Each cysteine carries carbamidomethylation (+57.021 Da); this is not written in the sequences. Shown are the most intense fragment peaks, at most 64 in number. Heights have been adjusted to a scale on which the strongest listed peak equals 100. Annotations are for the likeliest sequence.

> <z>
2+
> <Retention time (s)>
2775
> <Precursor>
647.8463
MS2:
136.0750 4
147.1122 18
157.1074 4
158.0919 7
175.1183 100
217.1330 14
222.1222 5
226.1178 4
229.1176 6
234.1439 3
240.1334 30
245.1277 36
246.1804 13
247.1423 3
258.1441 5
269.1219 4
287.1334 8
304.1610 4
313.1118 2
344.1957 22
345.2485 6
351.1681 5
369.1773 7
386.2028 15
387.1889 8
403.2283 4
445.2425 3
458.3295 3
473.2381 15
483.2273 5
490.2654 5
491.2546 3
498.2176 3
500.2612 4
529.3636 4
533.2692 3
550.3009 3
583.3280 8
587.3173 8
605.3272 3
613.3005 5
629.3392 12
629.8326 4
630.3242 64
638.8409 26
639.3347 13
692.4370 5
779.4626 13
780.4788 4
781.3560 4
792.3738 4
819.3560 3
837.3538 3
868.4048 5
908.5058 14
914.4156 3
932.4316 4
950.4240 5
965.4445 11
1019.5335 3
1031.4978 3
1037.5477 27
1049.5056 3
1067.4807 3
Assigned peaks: Y immonium (136.0750), y1 (147.1122), b2-H2O (240.1334), y2 (246.1804), b2 (258.1441), y3 (345.2485), b3-H2O (369.1773), b3 (387.1889), y4 (458.3295), b4-H2O (498.2176), y5 (529.3636), y10 2+ (583.3280), prec-H2O 2+ (638.8409), prec-NH3 2+ (639.3347), y6 (692.4370), y7 (779.4626), b7-H2O (819.3560), b7 (837.3538), y8 (908.5058), b8-H2O (932.4316), y9-H2O (1019.5335), b9-H2O (1031.4978), y9 (1037.5477), b9 (1049.5056)
Possible peptides:
1. EKEESYALVVK: 99%
Molecular formula: C58H95N13O20
Precursor error: -2.8 ppm
Matched intensity: 35%
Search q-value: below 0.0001

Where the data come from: The sample under study is from Cricetulus griseus. The sample: strain: CHO-K1 (monoclonal antibody producing); material: cells; medium: SFM-II; treatment: 37 °C (no shift). Digest: trypsin. Instrument used: Orbitrap Eclipse. Fragmentation used: HCD.